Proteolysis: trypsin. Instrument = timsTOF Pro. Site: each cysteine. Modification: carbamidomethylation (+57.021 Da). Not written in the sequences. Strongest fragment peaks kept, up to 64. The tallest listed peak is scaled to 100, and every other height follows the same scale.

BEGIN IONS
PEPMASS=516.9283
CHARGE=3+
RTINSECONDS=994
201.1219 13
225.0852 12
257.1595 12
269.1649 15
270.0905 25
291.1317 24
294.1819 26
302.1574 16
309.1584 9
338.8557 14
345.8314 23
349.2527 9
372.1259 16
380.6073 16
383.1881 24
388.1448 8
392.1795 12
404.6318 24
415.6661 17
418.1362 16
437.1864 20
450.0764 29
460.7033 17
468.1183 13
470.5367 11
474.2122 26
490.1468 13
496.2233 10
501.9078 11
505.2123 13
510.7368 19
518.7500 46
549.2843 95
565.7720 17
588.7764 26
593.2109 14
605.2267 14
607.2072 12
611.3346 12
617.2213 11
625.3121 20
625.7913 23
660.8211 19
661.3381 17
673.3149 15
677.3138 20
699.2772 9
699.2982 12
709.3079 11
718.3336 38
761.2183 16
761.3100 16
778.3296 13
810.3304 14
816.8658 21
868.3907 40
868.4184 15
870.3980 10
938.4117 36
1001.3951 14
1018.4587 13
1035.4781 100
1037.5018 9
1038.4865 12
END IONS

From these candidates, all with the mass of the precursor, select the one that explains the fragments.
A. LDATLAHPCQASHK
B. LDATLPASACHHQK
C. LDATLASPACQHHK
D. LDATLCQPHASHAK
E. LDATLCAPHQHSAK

Option: B; peptide: LDATLPASACHHQK.

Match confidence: good, 90%
Fragment annotation: 201.1219 a2 | 257.1595 y2-H2O | 383.1881 b4-H2O | 460.7033 y8-H2O 2+ | 549.2843 y4 | 565.7720 y10-H2O 2+ | 611.3346 b6 | 625.3121 y11 2+ | 660.8211 y12 2+ | 709.3079 y5 | 718.3336 y13 2+ | 938.4117 y8 | 1018.4587 y9-NH3 | 1035.4781 y9